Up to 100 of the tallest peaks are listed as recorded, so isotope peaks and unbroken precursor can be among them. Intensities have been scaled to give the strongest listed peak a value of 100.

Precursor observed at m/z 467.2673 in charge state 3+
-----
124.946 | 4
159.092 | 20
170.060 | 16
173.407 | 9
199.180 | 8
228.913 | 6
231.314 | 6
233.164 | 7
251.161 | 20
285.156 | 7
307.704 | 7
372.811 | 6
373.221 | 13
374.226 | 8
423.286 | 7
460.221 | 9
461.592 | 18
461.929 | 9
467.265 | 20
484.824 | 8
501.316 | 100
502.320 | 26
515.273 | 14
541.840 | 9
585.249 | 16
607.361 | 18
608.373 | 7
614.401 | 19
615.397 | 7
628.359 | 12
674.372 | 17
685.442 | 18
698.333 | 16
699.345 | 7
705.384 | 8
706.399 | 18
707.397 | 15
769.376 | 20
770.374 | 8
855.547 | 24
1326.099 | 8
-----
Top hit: WMNLGLALPTRK
Match confidence: 99%
Modifications: none
Precursor mass error: -0.4 ppm
Explained intensity: 61%
Bond coverage: 7 of 11
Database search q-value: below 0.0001
Protein's organism: Ferrimicrobium acidiphilum
Neutral mass: 1398.780 Da
Order not shown by the fragments: G5-L6, P9-K12
Ions assigned: y_4 at 501.316, y_4^2+ at 251.161, y_5 at 614.401, y_5^2+ at 307.704, y_6 at 685.442, y_8 at 855.547, y_9^2+ at 484.824, y_10^2+ at 541.840, y_11^2+ at 607.361, b_5-NH3 at 585.249, b_6-NH3 at 698.333, b_7-NH3 at 769.376, precursor-NH3^3+ at 461.592, internal-NLG at 285.156, imm W at 159.092, precursor-NH3^3+ isotope at 461.929, y_4 isotope at 502.320, b_7-NH3 isotope at 770.374

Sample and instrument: Sample source (organism): Ferrimicrobium acidiphilum DSM 19497. Experimental condition: strain: DSM 19497; material: cells. The protein sample was treated with trypsin for digestion. The peptide ions were fragmented by HCD; the mass spectrometer was Orbitrap Fusion.